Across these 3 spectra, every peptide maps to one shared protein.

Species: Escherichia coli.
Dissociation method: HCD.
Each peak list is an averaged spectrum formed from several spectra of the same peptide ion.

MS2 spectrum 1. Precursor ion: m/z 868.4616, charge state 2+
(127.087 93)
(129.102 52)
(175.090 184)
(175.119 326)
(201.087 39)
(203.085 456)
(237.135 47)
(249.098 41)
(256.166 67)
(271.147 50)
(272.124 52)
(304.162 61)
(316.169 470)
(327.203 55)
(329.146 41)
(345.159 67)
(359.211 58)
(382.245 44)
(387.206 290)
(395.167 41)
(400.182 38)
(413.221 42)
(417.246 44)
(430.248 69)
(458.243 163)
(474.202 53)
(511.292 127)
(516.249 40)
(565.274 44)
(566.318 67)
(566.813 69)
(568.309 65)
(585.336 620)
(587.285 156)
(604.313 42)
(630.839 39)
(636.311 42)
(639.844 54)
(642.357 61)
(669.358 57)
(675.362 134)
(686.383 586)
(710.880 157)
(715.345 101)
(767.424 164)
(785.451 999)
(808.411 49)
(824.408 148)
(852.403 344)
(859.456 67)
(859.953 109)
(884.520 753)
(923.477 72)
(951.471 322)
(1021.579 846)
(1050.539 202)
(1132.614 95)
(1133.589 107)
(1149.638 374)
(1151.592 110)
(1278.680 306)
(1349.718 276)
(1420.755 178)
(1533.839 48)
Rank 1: AMLAAEQHVVTPALER
Match probability: 99%
Alternative assignments: none close
What each peak is: a2 175.090 | y1 175.119 | int. AE 201.087 | b2 203.085 | int. HV 237.135 | int. LAA 256.166 | int. AAE 272.124 | y2 304.162 | b3 316.169 | int. AEQ 329.146 | a4 359.211 | b4 387.206 | int. EQH 395.167 | int. AAEQ 400.182 | y3 417.246 | a5 430.248 | b5 458.243 | y9++ 511.292 | y10-H2O++ 566.318 | y10-NH3++ 566.813 | y5-NH3 568.309 | y5 585.336 | b6 587.285 | y11-H2O++ 630.839 | y11++ 639.844 | y6-NH3 669.358 | y12++ 675.362 | y6 686.383 | y13++ 710.880 | b7 715.345 | y14++ 767.424 | y7 785.451 | a8 824.408 | b8 852.403 | p-H2O++ 859.456 | p-NH3++ 859.953 | y8 884.520 | a9 923.477 | b9 951.471 | y9 1021.579 | b10 1050.539 | y10-NH3 1132.614 | y10 1149.638 | b11 1151.592 | y11 1278.680 | y12 1349.718 | y13 1420.755 | y14 1533.839

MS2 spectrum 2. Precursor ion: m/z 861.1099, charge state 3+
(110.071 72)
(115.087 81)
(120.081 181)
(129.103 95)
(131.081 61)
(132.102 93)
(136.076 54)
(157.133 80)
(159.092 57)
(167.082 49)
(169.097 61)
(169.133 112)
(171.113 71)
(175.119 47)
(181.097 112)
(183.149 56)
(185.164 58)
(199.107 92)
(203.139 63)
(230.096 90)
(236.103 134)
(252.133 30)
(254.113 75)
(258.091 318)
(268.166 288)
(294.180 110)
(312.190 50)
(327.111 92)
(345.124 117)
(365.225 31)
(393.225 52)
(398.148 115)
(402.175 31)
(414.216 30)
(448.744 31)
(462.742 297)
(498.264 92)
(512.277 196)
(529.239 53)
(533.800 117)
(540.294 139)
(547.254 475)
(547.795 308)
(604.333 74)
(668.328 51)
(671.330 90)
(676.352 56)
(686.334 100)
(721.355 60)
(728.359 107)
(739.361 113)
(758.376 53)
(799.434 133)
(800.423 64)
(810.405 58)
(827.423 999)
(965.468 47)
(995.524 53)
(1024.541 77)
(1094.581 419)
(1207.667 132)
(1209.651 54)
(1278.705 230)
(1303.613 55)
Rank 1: ALAHFMGVPVAIAPTIASTDAPC(cam)SAL
Match probability: 99%
Alternative assignments: none close
What each peak is: imm(H) 110.071 | imm(F) 120.081 | y1 132.102 | a2 157.133 | int. AP 169.097 | int. VA 171.113 | int. PT-H2O 181.097 | int. PT 199.107 | y2 203.139 | int. PC(cam)-CO 230.096 | int. PC(cam) 258.091 | int. PVA 268.166 | int. PTI-H2O 294.180 | int. PTI 312.190 | int. PC(cam)S-H2O 327.111 | int. PC(cam)S 345.124 | a4 365.225 | b4 393.225 | b8++ 414.216 | b9++ 462.742 | b10++ 512.277 | y5-H2O 529.239 | b5 540.294 | y5 547.254 | b11++ 547.795 | b12++ 604.333 | b6 671.330 | b7 728.359 | a8 799.434 | b8 827.423 | b11 1094.581 | b12 1207.667 | b13 1278.705 | y13 1303.613

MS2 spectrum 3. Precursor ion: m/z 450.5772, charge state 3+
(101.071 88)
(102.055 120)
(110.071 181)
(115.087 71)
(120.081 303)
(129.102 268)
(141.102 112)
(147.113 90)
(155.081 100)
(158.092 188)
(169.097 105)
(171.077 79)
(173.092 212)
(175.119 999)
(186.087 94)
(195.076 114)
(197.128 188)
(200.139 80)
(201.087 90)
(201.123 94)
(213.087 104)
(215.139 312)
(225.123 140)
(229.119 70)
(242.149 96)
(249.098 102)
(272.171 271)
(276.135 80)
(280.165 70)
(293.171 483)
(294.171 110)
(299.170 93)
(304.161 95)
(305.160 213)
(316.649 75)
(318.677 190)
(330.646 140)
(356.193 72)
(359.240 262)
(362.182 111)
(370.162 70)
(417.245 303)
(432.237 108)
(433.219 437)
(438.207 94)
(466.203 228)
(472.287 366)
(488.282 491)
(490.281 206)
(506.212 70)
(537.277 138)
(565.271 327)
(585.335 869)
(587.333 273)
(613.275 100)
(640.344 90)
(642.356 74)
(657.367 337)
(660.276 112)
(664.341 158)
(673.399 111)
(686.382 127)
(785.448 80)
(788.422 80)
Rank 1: AEQHVVTPALER
Match probability: 99%
Alternative assignments: none close
What each peak is: imm(Q) 101.071 | imm(E) 102.055 | imm(H) 110.071 | int. PA-CO 141.102 | y1-NH3 158.092 | int. PA 169.097 | a2 173.092 | y1 175.119 | b2 201.087 | int. VT 201.123 | y5++ 293.171 | y2 304.161 | y3 417.245 | a4 438.207 | b4 466.203 | y4 488.282 | a5 537.277 | b5 565.271 | y5 585.335 | b6 664.341 | y6 686.382 | y7 785.448

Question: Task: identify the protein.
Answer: Glycerol dehydrogenase (gldA, P0A9S5).

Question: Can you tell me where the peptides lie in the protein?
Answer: ALAHFMGVPVAIAPTIASTDAPCSAL (102-127), AMLAAEQHVVTPALER (217-232), AEQHVVTPALER (221-232).

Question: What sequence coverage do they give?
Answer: Of 367 residues, they cover 42 (11%).